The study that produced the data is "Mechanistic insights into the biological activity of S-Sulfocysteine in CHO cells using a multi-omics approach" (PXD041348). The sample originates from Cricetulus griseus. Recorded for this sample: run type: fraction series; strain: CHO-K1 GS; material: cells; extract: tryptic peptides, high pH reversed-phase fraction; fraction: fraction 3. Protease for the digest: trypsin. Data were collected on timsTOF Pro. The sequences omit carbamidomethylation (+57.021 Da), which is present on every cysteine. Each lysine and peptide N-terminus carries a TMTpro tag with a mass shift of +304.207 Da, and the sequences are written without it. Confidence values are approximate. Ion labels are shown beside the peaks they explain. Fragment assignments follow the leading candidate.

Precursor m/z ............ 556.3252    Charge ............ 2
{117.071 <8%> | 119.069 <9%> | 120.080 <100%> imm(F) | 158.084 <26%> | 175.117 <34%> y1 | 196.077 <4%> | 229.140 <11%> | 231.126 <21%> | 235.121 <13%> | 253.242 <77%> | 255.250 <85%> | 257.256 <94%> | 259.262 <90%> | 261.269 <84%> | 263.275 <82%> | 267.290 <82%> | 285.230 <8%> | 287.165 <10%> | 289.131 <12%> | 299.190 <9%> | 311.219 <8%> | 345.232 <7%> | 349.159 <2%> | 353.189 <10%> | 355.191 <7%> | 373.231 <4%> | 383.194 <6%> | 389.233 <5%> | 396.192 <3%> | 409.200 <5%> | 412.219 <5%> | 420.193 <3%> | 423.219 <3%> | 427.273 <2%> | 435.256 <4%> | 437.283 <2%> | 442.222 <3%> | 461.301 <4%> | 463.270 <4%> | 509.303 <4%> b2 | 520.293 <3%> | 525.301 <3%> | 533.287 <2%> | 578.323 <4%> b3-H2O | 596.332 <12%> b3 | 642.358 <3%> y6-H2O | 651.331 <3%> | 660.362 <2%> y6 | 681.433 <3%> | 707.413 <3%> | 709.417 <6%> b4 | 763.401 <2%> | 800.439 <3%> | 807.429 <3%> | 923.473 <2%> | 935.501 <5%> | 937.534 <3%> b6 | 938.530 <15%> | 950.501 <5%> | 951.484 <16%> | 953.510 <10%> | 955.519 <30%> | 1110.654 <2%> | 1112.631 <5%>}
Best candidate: FGSILDR
How sure: 0.55
Lower-ranked matches: something unlisted 0.45